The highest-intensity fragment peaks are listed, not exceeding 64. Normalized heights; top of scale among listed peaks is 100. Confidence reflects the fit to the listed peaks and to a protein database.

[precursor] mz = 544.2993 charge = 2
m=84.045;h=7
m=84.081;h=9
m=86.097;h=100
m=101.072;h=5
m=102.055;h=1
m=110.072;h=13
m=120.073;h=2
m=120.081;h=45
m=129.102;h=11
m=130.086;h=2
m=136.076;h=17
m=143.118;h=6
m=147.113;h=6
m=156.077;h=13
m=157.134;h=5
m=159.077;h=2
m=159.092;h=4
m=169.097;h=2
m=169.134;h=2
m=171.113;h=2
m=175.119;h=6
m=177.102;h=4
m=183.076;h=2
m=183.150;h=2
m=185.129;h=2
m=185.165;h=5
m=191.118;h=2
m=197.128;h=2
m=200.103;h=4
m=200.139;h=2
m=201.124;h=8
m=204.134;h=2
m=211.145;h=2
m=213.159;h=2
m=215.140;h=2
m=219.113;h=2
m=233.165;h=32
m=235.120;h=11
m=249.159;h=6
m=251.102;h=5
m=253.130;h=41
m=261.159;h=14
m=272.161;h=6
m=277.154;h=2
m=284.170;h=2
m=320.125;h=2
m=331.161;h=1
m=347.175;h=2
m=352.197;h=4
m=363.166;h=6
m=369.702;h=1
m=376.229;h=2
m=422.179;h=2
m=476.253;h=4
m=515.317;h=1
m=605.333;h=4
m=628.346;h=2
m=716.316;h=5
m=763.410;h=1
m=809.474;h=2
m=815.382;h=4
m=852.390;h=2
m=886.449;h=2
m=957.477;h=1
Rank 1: IFAQYLVPH [very likely]
PTMs: none
Monoisotopic mass: 1086.5862 Da
Matched intensity: 74%
Protein's organism: Homo sapiens
Measured neutral mass: 1086.584 Da
Order not fixed by the main ion series: I1-F2, A3-Q4, Y5-L6
Assigned peaks:
- y1, 156.077
- y2, 253.130
- y3, 352.197
- y5, 628.346
- b2, 261.159
- y2-H2O, 235.120
- y8-NH3, 957.477
- a2, 233.165
- VP-CO internal, 169.134
- LV-CO internal, 185.165
- FA-CO internal, 191.118
- VP internal, 197.128
- AQ internal, 200.103
- LV internal, 213.159
- FA internal, 219.113
- YL-CO internal, 249.159
- YL internal, 277.154
- AQY internal, 363.166
- AQYL internal, 476.253
- immonium Q-NH3, 84.045
- immonium L/I, 86.097
- immonium Q, 101.072
- immonium H, 110.072
- immonium F, 120.081
- immonium Y, 136.076

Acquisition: The origin of the sample is Homo sapiens. Sample details: run type: fraction series; strain: MHCC97H; material: cells; health: hepatocellular carcinoma; method: Q Exactive, data-dependent LC-MS/MS; fraction: fraction 18. Ions fragmented via HCD.